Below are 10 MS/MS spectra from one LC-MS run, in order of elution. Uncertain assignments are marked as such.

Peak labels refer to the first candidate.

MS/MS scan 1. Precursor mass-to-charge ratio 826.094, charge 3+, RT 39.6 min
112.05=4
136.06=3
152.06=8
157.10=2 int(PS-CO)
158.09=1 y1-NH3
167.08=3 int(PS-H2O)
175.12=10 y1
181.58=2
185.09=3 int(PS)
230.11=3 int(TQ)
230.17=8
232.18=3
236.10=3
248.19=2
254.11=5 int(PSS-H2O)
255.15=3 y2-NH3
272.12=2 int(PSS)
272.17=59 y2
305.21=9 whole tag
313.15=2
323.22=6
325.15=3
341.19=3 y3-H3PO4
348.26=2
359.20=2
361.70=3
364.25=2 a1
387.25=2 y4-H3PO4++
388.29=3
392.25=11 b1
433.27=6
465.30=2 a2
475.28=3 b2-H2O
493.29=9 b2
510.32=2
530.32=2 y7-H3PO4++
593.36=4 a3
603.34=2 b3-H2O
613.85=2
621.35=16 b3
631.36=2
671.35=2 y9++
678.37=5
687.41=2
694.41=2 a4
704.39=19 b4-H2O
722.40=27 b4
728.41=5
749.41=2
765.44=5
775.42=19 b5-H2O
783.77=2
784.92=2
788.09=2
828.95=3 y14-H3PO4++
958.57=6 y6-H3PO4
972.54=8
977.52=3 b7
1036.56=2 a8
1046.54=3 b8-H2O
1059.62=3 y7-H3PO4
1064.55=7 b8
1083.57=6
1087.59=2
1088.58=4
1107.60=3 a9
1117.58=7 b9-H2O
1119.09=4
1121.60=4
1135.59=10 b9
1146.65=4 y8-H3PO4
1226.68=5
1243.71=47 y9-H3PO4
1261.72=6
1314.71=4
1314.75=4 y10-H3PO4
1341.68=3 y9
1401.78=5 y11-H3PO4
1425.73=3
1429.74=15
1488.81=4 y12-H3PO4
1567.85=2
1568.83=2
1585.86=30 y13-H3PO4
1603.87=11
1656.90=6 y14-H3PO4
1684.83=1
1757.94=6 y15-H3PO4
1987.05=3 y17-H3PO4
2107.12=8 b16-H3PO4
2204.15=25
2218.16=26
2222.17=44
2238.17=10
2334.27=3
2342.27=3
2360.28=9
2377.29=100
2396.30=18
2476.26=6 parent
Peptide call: (+304.21)-STQTAPSSAPSTGQK(+304.21)S(+79.97)PR
Estimated confidence: 0.99
Competing matches: none close
Formula: C88[13C]14H173N26[15N]4O38P
Calculated mass: 2475.2616 Da
Explained intensity: 49%

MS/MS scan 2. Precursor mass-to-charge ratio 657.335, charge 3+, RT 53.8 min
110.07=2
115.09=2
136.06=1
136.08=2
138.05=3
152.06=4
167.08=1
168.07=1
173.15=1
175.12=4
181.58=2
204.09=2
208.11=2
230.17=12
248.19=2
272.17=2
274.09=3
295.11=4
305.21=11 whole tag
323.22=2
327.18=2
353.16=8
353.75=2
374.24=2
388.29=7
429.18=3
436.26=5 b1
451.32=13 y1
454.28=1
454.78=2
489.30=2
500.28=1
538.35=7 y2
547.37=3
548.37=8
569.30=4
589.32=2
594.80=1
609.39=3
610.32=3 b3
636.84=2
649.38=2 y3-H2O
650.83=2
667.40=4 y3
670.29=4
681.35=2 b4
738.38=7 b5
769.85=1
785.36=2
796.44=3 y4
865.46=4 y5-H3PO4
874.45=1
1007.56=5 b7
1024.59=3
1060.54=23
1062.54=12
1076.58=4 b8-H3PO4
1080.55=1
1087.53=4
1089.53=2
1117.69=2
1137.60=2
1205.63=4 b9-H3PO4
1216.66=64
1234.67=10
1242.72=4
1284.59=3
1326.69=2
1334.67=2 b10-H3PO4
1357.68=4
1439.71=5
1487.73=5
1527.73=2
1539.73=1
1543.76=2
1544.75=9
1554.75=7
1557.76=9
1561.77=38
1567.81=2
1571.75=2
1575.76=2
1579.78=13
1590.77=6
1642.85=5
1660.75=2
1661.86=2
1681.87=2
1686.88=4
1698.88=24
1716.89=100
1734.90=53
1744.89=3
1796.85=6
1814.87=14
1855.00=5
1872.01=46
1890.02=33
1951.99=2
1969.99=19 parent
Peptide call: (+304.21)-MSSAGIRS(+79.97)EESK(+304.21)
Estimated confidence: 0.90
Competing matches: none close
Formula: C66[13C]14H139N18[15N]4O30PS
Calculated mass: 1968.9837 Da
Explained intensity: 12%

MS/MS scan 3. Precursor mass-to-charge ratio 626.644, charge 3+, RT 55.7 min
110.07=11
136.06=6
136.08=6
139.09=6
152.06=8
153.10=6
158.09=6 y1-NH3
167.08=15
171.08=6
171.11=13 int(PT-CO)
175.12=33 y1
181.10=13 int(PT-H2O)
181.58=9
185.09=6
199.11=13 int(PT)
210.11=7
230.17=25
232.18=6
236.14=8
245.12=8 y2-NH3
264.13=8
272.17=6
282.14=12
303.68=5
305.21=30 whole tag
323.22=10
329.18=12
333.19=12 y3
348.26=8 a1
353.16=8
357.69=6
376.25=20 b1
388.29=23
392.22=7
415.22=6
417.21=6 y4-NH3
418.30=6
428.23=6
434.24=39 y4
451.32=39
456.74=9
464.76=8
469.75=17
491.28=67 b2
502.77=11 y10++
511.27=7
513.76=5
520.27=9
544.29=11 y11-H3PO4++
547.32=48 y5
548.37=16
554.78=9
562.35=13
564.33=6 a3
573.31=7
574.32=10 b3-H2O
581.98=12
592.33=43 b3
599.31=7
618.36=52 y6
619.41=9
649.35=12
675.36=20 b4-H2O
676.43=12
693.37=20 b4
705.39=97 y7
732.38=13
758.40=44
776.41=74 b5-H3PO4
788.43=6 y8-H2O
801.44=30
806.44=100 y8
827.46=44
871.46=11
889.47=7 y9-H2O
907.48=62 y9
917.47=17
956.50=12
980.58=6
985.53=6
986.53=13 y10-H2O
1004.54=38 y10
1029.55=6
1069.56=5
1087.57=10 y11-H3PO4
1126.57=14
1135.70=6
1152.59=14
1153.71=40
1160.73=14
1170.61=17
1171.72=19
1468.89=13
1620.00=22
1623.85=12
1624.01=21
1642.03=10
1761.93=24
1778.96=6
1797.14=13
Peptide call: (+304.21)-ADTTT(+79.97)PTTSAITASR
Estimated confidence: 0.99
Competing matches: none close
Formula: C68[13C]7H130N19[15N]2O32P
Calculated mass: 1876.9104 Da
Explained intensity: 51%

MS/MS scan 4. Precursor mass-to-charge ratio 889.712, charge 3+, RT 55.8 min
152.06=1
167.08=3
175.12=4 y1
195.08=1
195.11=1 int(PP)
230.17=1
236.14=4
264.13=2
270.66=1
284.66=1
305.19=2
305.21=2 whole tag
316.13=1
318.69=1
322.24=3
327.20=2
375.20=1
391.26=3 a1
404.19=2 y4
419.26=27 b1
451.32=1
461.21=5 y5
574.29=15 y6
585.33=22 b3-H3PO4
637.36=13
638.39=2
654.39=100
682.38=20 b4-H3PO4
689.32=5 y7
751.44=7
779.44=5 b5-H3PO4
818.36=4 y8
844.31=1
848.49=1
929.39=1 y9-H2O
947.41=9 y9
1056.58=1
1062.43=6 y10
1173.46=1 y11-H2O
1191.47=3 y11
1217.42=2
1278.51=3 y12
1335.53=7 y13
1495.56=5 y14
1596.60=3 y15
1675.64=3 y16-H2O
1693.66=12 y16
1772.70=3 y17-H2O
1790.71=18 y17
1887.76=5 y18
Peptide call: (+304.21)-NPS(+79.97)PPPPTC(+57.02)GSEDEEDLGGGDR
Estimated confidence: 0.99
Competing matches: none close
Formula: C99[13C]7H165N28[15N]2O46PS
Calculated mass: 2666.1128 Da
Explained intensity: 56%

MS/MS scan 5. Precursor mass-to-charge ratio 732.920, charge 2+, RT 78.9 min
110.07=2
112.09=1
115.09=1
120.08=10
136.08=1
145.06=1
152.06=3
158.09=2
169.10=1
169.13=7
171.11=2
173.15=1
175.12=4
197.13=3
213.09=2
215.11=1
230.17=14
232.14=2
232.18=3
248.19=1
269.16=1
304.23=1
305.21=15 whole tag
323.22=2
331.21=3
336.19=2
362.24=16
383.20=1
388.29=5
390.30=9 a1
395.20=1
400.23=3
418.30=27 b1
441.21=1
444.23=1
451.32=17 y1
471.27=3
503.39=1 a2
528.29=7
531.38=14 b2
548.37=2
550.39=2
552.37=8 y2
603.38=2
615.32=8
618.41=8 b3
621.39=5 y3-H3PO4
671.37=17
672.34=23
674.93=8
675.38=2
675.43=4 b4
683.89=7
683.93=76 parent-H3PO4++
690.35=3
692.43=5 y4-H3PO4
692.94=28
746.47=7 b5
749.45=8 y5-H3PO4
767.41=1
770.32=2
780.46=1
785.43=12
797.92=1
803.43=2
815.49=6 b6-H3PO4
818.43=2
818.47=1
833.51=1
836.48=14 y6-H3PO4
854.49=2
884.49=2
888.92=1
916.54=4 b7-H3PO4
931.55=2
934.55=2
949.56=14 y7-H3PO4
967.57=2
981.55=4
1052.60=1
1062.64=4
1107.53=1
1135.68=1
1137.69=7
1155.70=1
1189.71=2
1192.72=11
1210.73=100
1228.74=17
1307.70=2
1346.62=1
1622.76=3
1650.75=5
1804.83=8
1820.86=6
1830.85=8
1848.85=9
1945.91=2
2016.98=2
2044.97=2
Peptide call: (+304.21)-LLSGAS(+79.97)TK(+304.21)
Estimated confidence: 0.95
Competing matches: none close
Formula: C49[13C]14H112N11[15N]4O21P
Calculated mass: 1463.8246 Da
Explained intensity: 35%

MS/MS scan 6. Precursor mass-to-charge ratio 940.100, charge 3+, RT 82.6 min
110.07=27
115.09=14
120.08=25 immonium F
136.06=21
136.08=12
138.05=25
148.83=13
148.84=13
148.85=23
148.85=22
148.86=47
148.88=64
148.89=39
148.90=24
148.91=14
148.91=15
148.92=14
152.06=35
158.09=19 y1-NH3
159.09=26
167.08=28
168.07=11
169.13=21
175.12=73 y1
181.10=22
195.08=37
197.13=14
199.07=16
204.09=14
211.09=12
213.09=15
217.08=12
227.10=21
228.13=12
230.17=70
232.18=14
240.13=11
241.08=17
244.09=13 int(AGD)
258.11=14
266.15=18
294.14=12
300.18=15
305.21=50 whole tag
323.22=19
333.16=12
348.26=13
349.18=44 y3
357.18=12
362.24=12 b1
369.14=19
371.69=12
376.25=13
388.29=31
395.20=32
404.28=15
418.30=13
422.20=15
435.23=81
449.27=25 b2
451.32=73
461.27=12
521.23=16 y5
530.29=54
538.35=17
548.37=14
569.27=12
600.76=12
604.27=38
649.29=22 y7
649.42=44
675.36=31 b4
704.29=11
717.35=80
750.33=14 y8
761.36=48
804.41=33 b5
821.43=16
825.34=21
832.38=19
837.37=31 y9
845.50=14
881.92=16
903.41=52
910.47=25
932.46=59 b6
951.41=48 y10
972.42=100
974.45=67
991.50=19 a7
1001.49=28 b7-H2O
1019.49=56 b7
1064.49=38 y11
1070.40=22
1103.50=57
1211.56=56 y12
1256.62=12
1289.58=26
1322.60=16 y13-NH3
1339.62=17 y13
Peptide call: (+304.21)-GSPEEQSPS(+79.97)PVQFINSTGAGDSSR
Estimated confidence: 0.95
Competing matches: none close
Formula: C108[13C]7H182N31[15N]2O47P
Calculated mass: 2817.2779 Da
Explained intensity: 27%

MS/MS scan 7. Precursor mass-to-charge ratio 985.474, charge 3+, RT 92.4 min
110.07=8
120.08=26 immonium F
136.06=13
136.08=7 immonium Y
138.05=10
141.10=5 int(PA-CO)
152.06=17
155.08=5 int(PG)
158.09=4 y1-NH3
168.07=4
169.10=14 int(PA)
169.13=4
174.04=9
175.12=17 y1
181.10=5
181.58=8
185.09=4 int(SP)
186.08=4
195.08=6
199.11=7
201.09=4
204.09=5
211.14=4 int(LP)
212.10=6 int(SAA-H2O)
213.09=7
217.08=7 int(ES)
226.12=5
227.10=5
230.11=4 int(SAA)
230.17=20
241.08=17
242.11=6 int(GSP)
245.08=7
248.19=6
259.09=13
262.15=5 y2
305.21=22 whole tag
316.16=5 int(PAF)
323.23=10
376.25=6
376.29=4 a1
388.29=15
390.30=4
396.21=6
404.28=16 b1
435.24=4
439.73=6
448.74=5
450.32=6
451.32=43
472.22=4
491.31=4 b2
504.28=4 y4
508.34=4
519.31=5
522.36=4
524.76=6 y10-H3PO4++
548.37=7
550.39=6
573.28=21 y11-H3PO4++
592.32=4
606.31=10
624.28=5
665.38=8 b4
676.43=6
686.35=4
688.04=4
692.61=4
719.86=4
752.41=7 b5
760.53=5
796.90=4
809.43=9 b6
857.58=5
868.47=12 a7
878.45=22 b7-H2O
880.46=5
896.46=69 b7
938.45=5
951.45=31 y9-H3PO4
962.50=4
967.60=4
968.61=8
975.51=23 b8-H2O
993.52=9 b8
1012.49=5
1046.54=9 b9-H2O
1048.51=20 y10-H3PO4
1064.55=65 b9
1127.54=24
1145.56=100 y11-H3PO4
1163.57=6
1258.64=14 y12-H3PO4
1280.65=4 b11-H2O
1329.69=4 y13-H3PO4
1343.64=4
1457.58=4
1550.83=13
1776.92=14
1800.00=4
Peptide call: (+304.21)-VSSSSGSPAFSSAAALPPGS(+79.97)YASLESR
Estimated confidence: 0.60
Competing matches: (+304.21)-VSSSSGSPAFSSAAALPPGSYAS(+79.97)LESR (0.40)

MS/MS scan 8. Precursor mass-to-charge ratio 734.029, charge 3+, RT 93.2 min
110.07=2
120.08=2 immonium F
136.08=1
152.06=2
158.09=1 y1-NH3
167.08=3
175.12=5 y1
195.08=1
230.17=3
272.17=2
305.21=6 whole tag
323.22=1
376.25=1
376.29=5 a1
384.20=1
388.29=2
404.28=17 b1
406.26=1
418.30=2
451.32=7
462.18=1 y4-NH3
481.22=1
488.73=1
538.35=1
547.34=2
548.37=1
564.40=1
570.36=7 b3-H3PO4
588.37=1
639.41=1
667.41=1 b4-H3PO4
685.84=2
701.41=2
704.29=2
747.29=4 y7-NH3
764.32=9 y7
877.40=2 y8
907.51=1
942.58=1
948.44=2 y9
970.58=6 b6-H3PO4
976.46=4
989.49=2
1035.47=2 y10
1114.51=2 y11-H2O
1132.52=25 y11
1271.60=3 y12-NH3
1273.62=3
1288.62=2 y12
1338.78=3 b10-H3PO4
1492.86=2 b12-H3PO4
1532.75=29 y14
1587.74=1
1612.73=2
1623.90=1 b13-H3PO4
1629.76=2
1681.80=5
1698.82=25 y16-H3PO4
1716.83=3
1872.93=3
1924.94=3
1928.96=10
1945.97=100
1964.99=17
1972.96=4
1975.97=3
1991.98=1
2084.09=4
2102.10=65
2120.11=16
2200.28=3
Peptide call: (+304.21)-VPS(+79.97)PFRPSALPGMC(+57.02)GSR
Estimated confidence: 0.99
Competing matches: none close
Formula: C86[13C]7H152N25[15N]2O28PS2
Calculated mass: 2199.0655 Da
Explained intensity: 35%

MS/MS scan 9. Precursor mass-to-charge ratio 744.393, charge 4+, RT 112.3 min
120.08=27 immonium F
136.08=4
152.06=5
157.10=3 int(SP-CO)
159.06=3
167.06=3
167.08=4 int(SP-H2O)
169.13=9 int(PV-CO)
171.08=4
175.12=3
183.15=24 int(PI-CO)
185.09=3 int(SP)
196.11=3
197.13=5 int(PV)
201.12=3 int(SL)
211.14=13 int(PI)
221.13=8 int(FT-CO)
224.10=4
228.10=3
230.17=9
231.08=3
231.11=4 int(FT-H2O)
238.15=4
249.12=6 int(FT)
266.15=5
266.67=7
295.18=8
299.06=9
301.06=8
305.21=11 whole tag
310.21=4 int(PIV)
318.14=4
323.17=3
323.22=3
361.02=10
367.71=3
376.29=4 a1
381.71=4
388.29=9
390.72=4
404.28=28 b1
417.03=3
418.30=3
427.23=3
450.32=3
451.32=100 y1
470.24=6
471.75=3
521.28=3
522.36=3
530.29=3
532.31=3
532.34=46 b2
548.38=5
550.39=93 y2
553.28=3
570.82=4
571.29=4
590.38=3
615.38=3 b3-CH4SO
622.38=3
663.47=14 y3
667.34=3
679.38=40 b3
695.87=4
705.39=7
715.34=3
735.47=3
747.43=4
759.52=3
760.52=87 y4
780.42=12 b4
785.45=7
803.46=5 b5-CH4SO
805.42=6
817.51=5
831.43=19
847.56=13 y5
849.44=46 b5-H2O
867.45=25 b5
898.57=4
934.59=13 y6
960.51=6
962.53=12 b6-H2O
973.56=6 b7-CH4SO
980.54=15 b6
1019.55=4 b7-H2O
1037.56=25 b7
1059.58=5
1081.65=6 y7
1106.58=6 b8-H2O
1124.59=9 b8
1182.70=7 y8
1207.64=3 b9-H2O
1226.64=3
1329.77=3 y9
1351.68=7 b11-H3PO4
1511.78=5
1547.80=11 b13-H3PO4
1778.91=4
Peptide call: (+304.21)-VQM(+15.99)TSLGSTGS(+79.97)PVFTFSSPIVK(+304.21)
Estimated confidence: 0.90
Competing matches: (+304.21)-VQM(+15.99)TSLGST(+79.97)GSPVFTFSSPIVK(+304.21) (0.05)
Formula: C118[13C]14H215N26[15N]4O42PS
Calculated mass: 2973.5420 Da
Explained intensity: 74%

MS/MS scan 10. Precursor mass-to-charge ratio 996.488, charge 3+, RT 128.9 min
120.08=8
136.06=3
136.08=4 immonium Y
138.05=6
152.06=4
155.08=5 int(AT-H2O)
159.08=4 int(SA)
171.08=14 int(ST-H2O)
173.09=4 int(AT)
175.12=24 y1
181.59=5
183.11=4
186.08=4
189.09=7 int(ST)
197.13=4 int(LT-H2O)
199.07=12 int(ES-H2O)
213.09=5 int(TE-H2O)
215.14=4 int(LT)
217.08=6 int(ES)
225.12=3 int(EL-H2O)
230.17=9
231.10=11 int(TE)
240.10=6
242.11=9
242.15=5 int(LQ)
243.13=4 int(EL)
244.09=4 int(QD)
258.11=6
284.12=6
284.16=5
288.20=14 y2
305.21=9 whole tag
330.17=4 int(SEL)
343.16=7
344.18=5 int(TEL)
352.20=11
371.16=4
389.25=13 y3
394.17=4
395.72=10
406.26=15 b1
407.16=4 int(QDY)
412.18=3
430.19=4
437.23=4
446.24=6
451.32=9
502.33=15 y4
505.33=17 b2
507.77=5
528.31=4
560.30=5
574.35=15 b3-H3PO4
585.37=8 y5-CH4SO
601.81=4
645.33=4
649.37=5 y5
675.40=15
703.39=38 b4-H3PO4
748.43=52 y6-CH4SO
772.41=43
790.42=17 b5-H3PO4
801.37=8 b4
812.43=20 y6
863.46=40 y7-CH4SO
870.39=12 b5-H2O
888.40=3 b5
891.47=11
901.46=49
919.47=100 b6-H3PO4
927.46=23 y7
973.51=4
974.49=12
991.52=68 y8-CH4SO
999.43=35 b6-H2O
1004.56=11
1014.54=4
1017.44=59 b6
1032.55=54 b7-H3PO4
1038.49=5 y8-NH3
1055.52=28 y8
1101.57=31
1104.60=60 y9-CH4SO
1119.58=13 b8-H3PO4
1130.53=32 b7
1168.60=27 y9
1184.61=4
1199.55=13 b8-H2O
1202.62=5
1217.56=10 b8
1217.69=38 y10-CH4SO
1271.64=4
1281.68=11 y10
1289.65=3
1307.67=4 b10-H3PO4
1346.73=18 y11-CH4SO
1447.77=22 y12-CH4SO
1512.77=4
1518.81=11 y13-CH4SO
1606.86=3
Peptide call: (+304.21)-TVS(+79.97)ESELSTSATELLQDYM(+15.99)LTLR
Estimated confidence: 0.99
Competing matches: none close
Formula: C118[13C]7H209N28[15N]2O49PS
Calculated mass: 2986.4419 Da
Explained intensity: 75%

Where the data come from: Sample: Mus musculus. Recorded for this sample: material: chondrocytes; extract: phosphopeptide enriched (Fe-NTA); fraction: 10. For digestion, trypsin was used. Mass spectrometer: Orbitrap Fusion Lumos.